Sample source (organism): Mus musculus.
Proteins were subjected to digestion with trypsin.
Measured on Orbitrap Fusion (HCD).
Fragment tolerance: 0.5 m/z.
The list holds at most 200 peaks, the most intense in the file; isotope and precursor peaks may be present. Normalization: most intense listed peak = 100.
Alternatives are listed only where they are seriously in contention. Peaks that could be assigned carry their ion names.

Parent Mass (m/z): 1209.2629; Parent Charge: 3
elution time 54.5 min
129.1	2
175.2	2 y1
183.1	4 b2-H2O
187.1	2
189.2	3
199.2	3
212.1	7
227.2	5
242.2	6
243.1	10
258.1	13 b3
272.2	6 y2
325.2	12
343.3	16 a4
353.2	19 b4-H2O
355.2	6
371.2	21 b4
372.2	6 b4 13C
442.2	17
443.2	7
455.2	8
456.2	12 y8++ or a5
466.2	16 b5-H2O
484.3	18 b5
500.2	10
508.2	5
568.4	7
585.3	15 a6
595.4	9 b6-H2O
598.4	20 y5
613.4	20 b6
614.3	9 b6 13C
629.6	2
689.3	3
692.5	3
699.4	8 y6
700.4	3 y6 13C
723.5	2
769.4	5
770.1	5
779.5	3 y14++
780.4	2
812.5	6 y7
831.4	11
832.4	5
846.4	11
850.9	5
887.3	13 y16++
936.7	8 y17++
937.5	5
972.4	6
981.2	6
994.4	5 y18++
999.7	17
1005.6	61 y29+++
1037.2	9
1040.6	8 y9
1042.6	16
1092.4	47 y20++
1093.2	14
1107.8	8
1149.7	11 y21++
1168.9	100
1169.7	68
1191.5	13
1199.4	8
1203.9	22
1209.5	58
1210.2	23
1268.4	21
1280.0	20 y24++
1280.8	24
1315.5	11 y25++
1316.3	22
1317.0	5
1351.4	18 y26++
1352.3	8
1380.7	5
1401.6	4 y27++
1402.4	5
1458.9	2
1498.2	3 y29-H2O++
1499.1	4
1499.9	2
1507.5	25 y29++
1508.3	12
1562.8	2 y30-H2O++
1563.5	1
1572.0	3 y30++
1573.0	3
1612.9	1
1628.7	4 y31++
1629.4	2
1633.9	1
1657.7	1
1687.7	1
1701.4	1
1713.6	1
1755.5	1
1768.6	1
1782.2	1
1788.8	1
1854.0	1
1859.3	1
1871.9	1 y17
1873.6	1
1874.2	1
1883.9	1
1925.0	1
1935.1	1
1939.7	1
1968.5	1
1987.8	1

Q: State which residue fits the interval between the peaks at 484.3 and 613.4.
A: The peaks are 129.1 apart, matching glutamate (E) with residue mass 129.0.

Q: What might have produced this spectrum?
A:
1. EAGLLEPNTAASSSDPVDVSKEEGSDEVLTPTKPR (0.99)

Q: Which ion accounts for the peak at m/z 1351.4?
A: The annotation at m/z 1351.4 is y26++, which stands for the last 26 residues (AASSSDPVDVSKEEGSDEVLTPTKPR), charge 2+.